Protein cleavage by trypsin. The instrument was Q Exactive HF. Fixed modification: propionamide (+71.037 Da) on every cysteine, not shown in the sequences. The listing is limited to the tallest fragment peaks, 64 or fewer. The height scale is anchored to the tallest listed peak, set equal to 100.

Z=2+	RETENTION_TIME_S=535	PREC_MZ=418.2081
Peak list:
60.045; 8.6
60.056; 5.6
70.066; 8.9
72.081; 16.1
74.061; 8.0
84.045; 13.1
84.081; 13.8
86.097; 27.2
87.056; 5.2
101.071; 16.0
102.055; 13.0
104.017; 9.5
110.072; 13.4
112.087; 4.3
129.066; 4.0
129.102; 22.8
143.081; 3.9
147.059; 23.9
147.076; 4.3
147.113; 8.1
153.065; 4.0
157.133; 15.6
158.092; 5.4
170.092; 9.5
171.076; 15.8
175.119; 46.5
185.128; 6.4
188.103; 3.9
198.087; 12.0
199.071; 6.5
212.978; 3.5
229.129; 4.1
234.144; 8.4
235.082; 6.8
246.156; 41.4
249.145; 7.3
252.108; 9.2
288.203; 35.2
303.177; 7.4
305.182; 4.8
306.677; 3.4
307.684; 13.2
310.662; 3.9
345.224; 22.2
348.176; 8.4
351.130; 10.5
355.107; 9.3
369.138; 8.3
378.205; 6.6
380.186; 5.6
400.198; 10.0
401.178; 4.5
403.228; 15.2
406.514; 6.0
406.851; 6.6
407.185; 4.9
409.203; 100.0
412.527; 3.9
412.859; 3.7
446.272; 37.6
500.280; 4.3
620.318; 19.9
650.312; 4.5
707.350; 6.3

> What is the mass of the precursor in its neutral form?
A neutral mass of 834.402 Da follows from (m/z − 1.00728) × 2.

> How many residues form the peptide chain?
It contains 7 residues.

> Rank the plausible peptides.
QSCTVAR - very high

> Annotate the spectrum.
y1 at 175.119, y2 at 246.156, y3 at 345.224, y4 at 446.272, y5 at 620.318, y5^2+ at 310.662, y6 at 707.350, y1-17 at 158.092, y2-17 at 229.129, b2-18 at 198.087, b2-17 at 199.071, a1 at 101.071, a2 at 188.103, precursor-18^2+ at 409.203, imm. S at 60.045, imm. V at 72.081, imm. T at 74.061, imm. Q-17 at 84.045, imm. R-17 at 112.087

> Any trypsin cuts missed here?
No missed sites.